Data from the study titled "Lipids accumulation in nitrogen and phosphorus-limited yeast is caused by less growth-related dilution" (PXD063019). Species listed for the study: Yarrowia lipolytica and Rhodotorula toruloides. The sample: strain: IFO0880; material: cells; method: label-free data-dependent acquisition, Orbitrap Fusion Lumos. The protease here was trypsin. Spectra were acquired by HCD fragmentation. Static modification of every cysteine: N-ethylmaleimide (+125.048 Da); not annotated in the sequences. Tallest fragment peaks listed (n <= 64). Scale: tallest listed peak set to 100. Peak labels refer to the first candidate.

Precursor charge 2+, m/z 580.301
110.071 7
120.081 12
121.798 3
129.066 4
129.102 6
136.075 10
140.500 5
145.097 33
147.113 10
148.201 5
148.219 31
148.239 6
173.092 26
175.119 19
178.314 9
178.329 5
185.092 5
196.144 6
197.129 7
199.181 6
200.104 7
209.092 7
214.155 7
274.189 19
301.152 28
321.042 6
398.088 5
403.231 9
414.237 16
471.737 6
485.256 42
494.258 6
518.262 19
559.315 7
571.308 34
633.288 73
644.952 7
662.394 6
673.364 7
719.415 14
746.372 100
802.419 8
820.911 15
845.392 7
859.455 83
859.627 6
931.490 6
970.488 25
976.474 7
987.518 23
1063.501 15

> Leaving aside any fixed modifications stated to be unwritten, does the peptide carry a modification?
Nope.

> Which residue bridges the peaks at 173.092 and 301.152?
Peak-to-peak difference 128.060; matches glutamine (Q), residue mass 128.059.

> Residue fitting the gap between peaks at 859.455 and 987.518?
They sit 128.063 apart, and that matches glutamine (Q) (residue mass 128.059).

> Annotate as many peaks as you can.
y1 175.119 | y2 274.189 | y3 403.231 | y4 518.262 | y5 633.288 | y6 746.372 | y7 859.455 | y8 987.518 | y8++ 494.258 | b2 173.092 | b3 301.152 | b4 414.237 | y8-NH3 970.488 | y8-H2O++ 485.256 | a2 145.097 | int. AQ 200.104

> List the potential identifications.
TAQLIDDEVR
Reliability: near certain, 99%

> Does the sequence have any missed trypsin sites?
Zero.